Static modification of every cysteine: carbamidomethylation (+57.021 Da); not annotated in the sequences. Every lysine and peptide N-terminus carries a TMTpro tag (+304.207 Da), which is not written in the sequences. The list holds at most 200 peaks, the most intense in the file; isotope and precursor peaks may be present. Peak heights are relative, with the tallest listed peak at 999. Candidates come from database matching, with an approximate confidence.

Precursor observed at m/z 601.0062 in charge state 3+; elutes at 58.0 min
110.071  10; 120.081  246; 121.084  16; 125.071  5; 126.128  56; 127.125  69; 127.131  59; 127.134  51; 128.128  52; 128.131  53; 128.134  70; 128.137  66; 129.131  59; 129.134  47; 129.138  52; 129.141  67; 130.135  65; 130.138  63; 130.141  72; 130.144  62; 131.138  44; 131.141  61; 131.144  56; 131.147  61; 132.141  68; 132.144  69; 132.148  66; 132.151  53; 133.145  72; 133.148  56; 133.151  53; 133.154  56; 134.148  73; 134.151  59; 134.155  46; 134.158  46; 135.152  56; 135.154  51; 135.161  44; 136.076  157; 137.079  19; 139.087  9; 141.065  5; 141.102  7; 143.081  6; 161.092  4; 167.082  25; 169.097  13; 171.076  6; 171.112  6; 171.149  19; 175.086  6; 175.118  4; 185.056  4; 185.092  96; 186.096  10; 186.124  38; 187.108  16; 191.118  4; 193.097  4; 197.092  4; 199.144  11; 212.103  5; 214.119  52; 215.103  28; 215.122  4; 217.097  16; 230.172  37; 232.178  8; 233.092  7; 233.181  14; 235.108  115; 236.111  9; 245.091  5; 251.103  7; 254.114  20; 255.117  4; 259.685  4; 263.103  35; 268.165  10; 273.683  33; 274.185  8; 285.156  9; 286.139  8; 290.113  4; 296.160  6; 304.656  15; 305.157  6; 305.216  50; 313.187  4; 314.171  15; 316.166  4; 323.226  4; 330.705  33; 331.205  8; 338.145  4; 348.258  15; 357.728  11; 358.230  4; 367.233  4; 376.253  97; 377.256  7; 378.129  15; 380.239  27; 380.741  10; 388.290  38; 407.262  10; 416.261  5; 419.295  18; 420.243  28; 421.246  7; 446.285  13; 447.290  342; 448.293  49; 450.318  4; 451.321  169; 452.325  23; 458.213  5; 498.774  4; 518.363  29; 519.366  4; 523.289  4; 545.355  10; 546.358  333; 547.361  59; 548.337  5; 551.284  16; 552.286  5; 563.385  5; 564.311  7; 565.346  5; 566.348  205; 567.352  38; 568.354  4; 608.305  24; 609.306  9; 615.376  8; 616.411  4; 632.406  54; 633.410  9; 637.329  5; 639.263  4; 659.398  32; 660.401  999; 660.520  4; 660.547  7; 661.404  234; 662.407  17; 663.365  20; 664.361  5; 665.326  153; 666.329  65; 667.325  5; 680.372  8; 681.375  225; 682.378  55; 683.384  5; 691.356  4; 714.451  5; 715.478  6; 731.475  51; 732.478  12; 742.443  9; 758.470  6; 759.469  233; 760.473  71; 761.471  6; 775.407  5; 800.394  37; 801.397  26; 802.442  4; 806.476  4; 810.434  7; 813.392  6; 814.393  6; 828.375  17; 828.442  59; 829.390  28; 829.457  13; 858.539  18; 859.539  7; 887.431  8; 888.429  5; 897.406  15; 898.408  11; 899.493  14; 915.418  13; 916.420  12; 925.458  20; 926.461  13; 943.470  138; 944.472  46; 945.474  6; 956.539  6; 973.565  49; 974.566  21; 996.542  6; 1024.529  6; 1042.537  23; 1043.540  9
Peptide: AAVNVVDFDDK (confident)
Molecular formula: C68[13C]14H131N15[15N]4O25
Calculated mass: 1799.9915 Da
Mass error: +2.9 ppm
Explained intensity: 82%
Measured neutral mass: 1799.997 Da
Order not fixed by the main ion series: none
Marked peaks:
ion	m/z
y1	451.321
y2	566.348
y3	681.375
y4	828.442
y5	943.470
y6	1042.537
b1	376.253
b2	447.290
b3	546.358
b4	660.401
b5	759.469
b6	858.539
b7	973.565
y2-18	548.337
y3-18	663.365
y4-18	810.434
y5-18	925.458
y6-18	1024.529
b5-17	742.443
b7-17	956.539
a1	348.258
a2	419.295
a3	518.363
a4	632.406
a5	731.475
int(AV)	171.112
int(VV-28)	171.149
int(VN-28)	186.124
int(VD-28)	187.108
int(VV)	199.144
int(VN)	214.119
int(VD)	215.103
int(DF-28)	235.108
int(DF)	263.103
int(AVN)	285.156
int(VNV)	313.187
int(VVD)	314.171
int(DFD)	378.129
Imm-F	120.081
cleaved tag	305.216
tag reporter	126.128
tag reporter	127.125
tag reporter	127.131
tag reporter	127.134
tag reporter	128.128
tag reporter	128.131
tag reporter	128.134
tag reporter	128.137
tag reporter	129.131
tag reporter	129.134
tag reporter	129.138
tag reporter	129.141
tag reporter	130.135
tag reporter	130.138
tag reporter	130.141
tag reporter	130.144
tag reporter	131.138
tag reporter	131.141
tag reporter	131.144
tag reporter	131.147
tag reporter	132.141
tag reporter	132.144
tag reporter	132.148
tag reporter	132.151
tag reporter	133.145
tag reporter	133.148
tag reporter	133.151
tag reporter	133.154
tag reporter	134.148
tag reporter	134.151
tag reporter	134.155
tag reporter	134.158
tag reporter	135.152
tag reporter	135.154
tag reporter	135.161
Imm-F+i	121.084
int(VN)+i	215.122
int(DF-28)+i	236.111
b1+i	377.256
b2+i	448.293
y1+i	452.325
a3+i	519.366
b3+i	547.361
y2+i	567.352
y2+2i	568.354
a4+i	633.410
b4+i	661.404
b4+2i	662.407
y3+i	682.378
y3+2i	683.384
a5+i	732.478
b5+i	760.473
b5+2i	761.471
b6+i	859.539
y5-18+i	926.461
y5+i	944.472
y5+2i	945.474
b7+i	974.566
y6+i	1043.540

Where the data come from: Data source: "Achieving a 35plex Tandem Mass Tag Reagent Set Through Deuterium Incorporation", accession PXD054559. Derived from Homo sapiens. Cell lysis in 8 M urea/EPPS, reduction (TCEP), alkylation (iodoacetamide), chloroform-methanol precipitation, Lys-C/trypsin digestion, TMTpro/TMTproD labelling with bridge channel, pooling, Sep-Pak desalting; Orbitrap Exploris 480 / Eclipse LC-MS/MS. Conditions of this sample: material: cells. Proteolytic enzyme: trypsin. Fragmented by HCD.